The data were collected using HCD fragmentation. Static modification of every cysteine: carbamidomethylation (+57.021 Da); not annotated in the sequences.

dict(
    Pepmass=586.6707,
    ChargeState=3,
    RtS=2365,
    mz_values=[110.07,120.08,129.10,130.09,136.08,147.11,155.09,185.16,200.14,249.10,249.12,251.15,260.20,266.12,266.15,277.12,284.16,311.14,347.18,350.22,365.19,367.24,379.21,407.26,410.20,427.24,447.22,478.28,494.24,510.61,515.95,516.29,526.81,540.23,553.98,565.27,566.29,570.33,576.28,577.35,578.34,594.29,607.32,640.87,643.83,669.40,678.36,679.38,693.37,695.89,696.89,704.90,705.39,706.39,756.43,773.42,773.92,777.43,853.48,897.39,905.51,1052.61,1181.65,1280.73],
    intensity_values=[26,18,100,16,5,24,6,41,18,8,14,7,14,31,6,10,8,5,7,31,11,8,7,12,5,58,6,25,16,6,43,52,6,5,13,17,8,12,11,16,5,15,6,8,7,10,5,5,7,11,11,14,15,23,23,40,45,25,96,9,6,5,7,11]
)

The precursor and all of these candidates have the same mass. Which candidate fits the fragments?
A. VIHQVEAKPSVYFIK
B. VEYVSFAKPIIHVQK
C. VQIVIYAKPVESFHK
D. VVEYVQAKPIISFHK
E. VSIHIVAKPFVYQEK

Selected: A, VIHQVEAKPSVYFIK. How many b and y ions match? 21 for A, 1 for B, 1 for C, 1 for D and 1 for E.

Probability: 99%
Annotation:
| m/z | ion |
|---|---|
| 110.07 | Imm-H |
| 120.08 | Imm-F |
| 129.10 | y1-H2O |
| 130.09 | y1-NH3 |
| 136.08 | Imm-Y |
| 147.11 | y1 |
| 185.16 | a2 |
| 200.14 | AK internal |
| 251.15 | IH internal |
| 260.20 | y2 |
| 266.12 | HQ internal |
| 266.15 | PSV-H2O internal |
| 284.16 | PSV internal |
| 311.14 | YF internal |
| 350.22 | b3 |
| 365.19 | HQV internal |
| 379.21 | IHQ internal |
| 407.26 | y3 |
| 410.20 | VYF internal |
| 427.24 | y7++ |
| 447.22 | PSVY internal |
| 478.28 | b4 |
| 494.24 | HQVE internal |
| 515.95 | y13+++ |
| 516.29 | y13+++ isotope |
| 526.81 | y9++ |
| 570.33 | y4 |
| 577.35 | b5 |
| 594.29 | PSVYF internal |
| 640.87 | y11++ |
| 669.40 | y5 |
| 695.89 | y12-H2O++ |
| 704.90 | y12++ |
| 705.39 | y12++ isotope |
| 706.39 | b6 |
| 756.43 | y6 |
| 773.42 | y13++ |
| 773.92 | y13++ isotope |
| 777.43 | b7 |
| 853.48 | y7 |
| 905.51 | b8 |
| 1052.61 | y9 |
| 1181.65 | y10 |
| 1280.73 | y11 |